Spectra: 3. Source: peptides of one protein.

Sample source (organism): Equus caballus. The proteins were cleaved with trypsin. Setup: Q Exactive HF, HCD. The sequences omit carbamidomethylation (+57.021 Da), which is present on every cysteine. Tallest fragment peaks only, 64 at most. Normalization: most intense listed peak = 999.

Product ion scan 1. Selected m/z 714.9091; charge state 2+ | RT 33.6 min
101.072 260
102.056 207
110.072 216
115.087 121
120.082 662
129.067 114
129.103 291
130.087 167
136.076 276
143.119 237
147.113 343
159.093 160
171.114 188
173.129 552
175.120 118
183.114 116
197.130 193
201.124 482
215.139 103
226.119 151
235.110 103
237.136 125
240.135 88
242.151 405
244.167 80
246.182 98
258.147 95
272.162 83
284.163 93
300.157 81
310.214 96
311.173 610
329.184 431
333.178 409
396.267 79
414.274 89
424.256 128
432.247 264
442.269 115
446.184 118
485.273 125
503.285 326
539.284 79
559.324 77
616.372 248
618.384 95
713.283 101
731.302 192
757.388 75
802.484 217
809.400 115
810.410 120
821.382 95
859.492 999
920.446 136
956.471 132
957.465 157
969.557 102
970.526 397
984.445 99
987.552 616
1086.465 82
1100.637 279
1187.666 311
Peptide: GALSLQGSVLAVGEK
ID confidence: 99%
Interpreted peaks: 859.492: y9, 987.552: y10, 311.173: b4-H2O, 173.129: internal LS-CO, 201.124: internal LS, 329.184: b4, 333.178: y3, 242.151: b3, 970.526: y10-NH3, 147.113: y1, 503.285: y5, 1187.666: y12, 129.103: y1-H2O, 1100.637: y11, 432.247: y4, 101.072: a2, 616.372: y6, 143.119: internal AV-CO, 102.056: immonium E, 171.114: internal AV, 130.087: y1-NH3, 424.256: b5-H2O, 485.273: y5-H2O, 183.114: internal LS-H2O, 442.269: b5, 129.067: b2, 258.147: y2-H2O, 414.274: a5, 272.162: internal ALS

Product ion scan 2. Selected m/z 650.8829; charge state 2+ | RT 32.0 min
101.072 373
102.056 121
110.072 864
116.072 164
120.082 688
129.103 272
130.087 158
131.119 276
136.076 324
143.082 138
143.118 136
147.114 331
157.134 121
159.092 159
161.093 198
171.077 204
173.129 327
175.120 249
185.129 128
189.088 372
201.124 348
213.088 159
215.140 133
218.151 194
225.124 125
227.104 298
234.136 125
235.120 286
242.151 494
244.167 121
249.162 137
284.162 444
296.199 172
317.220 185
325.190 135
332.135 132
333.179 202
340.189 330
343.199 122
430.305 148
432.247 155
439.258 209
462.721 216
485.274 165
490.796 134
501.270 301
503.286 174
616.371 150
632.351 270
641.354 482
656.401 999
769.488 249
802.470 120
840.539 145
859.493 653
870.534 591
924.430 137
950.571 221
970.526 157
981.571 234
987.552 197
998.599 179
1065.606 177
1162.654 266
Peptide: LSLQGSVLAVGEK
ID confidence: 99%
Interpreted peaks: 859.493: y9, 101.072: immonium Q, 201.124: b2, 147.114: y1, 173.129: a2, 129.103: y1-H2O, 950.571: b10-H2O, 333.179: y3, 987.552: y10, 503.286: y5, 296.199: b3-H2O, 485.274: y5-H2O, 130.087: y1-NH3, 970.526: y10-NH3, 432.247: y4, 616.371: y6, 102.056: immonium E, 802.470: y8

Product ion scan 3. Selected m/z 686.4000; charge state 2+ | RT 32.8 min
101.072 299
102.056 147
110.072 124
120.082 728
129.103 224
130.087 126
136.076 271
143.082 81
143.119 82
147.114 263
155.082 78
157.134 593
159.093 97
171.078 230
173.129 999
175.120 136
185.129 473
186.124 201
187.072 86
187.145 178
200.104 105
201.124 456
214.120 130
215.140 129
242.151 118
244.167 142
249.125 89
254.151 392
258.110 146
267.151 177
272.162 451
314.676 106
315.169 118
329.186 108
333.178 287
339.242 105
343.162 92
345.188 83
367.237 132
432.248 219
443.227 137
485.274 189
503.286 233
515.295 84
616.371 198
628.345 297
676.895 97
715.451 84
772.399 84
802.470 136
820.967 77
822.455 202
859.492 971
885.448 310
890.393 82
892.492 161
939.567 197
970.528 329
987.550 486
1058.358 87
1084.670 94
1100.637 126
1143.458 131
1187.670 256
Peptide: ALSLQGSVLAVGEK
ID confidence: 99%
Interpreted peaks: 173.129: internal LS-CO, 859.492: y9, 157.134: a2, 987.550: y10, 185.129: b2, 201.124: internal LS, 272.162: b3, 254.151: b3-H2O, 970.528: y10-NH3, 101.072: immonium Q, 333.178: y3, 147.114: y1, 1187.670: y12, 503.286: y5, 129.103: y1-H2O, 432.248: y4, 616.371: y6, 485.274: y5-H2O, 102.056: immonium E, 244.167: a3, 802.470: y8, 367.237: b4-H2O, 130.087: y1-NH3, 1100.637: y11, 242.151: internal LQ, 315.169: y3-H2O, 329.186: internal SLQ, 187.072: internal GE

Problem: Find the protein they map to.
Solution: Pulmonary surfactant-associated protein A (SFTPA1, F7AUX9).

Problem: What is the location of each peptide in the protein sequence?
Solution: GALSLQGSVLAVGEK (140-154), ALSLQGSVLAVGEK (141-154), LSLQGSVLAVGEK (142-154).

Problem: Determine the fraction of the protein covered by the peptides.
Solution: Of the 265 residues in the protein, the peptides cover 15, or 6%.